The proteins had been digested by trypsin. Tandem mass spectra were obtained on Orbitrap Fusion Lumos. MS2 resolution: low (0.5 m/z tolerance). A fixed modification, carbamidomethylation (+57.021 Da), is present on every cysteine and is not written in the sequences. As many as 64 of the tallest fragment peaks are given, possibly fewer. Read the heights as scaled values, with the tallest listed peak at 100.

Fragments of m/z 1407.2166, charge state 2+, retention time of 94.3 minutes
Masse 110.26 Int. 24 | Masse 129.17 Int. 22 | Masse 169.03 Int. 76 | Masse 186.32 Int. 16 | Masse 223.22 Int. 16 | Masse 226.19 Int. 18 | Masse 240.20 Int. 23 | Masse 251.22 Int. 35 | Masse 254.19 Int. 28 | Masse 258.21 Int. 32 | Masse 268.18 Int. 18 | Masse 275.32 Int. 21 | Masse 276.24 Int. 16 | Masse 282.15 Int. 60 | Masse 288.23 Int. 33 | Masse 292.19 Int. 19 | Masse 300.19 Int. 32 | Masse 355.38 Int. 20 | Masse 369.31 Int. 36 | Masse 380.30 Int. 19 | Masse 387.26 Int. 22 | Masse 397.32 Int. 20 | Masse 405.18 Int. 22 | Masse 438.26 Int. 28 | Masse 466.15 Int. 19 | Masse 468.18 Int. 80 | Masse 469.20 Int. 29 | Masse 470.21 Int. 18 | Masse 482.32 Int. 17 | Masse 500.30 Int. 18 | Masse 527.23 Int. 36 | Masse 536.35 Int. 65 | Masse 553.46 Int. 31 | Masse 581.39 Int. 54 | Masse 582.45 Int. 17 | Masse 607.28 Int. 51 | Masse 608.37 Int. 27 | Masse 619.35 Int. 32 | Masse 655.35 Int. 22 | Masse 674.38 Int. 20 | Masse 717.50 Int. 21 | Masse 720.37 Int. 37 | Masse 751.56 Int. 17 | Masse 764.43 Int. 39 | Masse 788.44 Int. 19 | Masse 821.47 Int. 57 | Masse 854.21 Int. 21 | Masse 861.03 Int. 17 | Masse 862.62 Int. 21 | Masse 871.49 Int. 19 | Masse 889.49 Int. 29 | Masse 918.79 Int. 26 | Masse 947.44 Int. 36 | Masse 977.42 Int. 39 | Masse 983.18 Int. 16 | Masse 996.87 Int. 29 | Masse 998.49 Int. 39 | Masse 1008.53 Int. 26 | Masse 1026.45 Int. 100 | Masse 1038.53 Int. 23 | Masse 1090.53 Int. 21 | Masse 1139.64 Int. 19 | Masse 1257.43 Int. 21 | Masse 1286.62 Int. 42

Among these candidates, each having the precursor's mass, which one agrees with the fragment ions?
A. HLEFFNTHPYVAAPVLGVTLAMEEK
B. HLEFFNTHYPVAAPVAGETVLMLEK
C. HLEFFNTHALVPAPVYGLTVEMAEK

A
Matches among the b and y ions: 22 for A, 12 for B and 12 for C.

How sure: 0.99
Peak labels: 129.17 y1-H2O, 223.22 a2, 251.22 b2, 380.30 b3, 387.26 y3-H2O, 405.18 y3, 527.23 b4, 536.35 y4, 607.28 y5, 608.37 y5 iso1, 674.38 b5, 720.37 y6, 764.43 y15++ or b13++, 788.44 b6, 821.47 y7, 862.62 b15++, 871.49 b7-H2O, 889.49 b7, 977.42 y9, 998.49 a8, 1008.53 b8-H2O, 1026.45 b8, 1090.53 y10, 1139.64 b21++, 1286.62 y12 or b10